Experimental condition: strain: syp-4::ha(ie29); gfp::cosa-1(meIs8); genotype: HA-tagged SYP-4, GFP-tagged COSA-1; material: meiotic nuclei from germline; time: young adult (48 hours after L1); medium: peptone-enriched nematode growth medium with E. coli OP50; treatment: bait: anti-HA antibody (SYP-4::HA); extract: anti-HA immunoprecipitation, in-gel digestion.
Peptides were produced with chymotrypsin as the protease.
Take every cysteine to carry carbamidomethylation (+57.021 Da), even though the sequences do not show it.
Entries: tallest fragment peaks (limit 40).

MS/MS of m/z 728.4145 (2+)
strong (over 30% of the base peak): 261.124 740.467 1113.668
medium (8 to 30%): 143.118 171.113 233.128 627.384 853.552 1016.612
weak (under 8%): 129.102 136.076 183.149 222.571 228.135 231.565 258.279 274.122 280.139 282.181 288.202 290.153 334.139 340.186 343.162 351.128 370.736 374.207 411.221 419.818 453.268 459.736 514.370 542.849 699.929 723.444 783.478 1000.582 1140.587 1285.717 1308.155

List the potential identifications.
GIGDPYIPELIRL (almost certain, 99%)

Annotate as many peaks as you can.
y(6) = 740.467; y(9) = 1113.668; internal PY = 261.124; a(2) = 143.118; internal PY-CO = 233.128; y(7) = 853.552; b(2) = 171.113; y(8) = 1016.612; y(4) = 514.370; internal PYI = 374.207; imm Y = 136.076; b(4) = 343.162; y(2) = 288.202; y(6)-NH3 = 723.444; b(3) = 228.135; internal IPE = 340.186; internal IPEL = 453.268; y(11) = 1285.717; y(6)++ = 370.736

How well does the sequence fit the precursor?
Compared with the calculated m/z (728.4139), the error amounts to +0.8 ppm.

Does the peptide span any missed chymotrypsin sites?
2 left uncut: after Y6 and L10.

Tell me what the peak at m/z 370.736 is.
For m/z 370.736, the assignment is y(6)++: the last 6 residues (PELIRL), charge 2+.